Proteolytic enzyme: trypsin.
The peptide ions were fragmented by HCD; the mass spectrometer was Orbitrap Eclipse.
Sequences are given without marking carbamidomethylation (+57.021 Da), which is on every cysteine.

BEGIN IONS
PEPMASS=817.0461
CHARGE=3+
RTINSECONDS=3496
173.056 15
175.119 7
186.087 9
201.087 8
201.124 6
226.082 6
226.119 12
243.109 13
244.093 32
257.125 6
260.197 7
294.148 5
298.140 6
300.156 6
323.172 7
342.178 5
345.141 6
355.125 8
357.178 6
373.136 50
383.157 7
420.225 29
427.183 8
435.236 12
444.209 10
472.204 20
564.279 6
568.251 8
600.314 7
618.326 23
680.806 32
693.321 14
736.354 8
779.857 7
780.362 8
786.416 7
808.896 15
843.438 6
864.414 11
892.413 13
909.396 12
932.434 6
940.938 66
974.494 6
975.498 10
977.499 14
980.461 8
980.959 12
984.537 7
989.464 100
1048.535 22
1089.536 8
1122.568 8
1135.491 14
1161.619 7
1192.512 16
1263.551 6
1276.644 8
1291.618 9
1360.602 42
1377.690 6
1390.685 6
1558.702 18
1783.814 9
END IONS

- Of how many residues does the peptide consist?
  A total of 23 residues.

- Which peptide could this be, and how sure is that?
  DGAEVPPPQPTPAGPETDEEPYR
Confidence: 0.99

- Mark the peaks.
  173.06 = b2 | 175.12 = y1 | 201.09 = int. AE | 226.08 = b3-H2O | 226.12 = int. PQ | 244.09 = b3 | 300.16 = int. AEV | 323.17 = int. PPQ | 345.14 = a4 | 355.13 = b4-H2O | 357.18 = int. GAEV | 373.14 = b4 | 420.23 = int. PPPQ | 435.24 = y3 | 444.21 = a5 | 472.20 = b5 | 564.28 = y4 | 568.25 = y9^2 | 618.33 = int. PPPQPT | 680.81 = y12^2 | 693.32 = y5 | 779.86 = y14^2 | 780.36 = y14^2 iso1 | 892.41 = y16^2 | 909.40 = y7 | 940.94 = y17^2 | 980.46 = y18-H2O^2 | 980.96 = y18-NH3^2 | 989.46 = y18^2 | 1135.49 = y9 | 1192.51 = y10 | 1263.55 = y11 | 1360.60 = y12 | 1558.70 = y14 | 1783.81 = y16

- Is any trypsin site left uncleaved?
  None.

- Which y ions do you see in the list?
  y1, y3, y4, y5, y7, y9, y10, y11, y12, y14, y16, y17 and y18.

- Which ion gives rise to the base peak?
  m/z 989.464 is labelled y18^2, which refers to the last 18 residues (PPPQPTPAGPETDEEPYR), charge 2+.